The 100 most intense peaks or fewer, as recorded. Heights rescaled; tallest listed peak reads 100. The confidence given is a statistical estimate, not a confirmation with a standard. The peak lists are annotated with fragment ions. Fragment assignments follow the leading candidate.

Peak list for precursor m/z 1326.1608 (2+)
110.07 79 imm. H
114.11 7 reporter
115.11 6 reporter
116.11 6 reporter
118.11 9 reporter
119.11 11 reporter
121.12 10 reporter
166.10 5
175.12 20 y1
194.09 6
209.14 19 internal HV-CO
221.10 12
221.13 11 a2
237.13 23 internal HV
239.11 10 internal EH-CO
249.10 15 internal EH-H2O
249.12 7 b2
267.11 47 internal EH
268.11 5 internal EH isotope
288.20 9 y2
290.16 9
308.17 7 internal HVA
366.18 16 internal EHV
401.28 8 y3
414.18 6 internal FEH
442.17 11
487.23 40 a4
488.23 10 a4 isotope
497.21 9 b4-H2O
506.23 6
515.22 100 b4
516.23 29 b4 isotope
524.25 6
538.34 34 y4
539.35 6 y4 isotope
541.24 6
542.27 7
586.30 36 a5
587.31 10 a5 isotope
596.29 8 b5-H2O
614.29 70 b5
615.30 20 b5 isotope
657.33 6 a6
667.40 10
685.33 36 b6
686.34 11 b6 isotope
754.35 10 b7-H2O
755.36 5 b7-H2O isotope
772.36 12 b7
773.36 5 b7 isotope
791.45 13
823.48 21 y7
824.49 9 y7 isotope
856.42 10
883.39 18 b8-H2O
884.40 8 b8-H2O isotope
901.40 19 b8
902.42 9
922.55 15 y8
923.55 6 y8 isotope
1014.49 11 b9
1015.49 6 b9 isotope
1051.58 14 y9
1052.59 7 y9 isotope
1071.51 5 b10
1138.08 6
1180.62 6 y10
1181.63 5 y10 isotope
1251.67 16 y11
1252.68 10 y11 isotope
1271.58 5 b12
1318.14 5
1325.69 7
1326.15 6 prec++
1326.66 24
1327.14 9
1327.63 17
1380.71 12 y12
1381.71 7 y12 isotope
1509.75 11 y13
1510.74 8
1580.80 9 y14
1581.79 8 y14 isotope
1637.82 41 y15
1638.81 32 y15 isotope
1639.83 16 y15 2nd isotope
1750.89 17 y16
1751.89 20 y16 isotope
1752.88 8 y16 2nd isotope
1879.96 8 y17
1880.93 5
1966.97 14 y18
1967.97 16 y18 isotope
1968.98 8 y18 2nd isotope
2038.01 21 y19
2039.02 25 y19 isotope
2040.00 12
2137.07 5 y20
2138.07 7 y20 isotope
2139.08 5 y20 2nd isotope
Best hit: TFEHVASEIGAEEAEEVGVEHLLR - 99%
PTMs: none
Precursor error: +7.4 ppm
Explained intensity: 86%
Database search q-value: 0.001

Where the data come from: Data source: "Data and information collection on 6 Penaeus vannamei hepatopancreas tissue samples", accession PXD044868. Species of origin: Penaeus vannamei. Experimental condition: material: hepatopancreas; treatment: white spot syndrome virus infection; time: 12 h post infection. The peptides result from digestion with trypsin. The mass spectrometer used for acquisition was Q Exactive HF.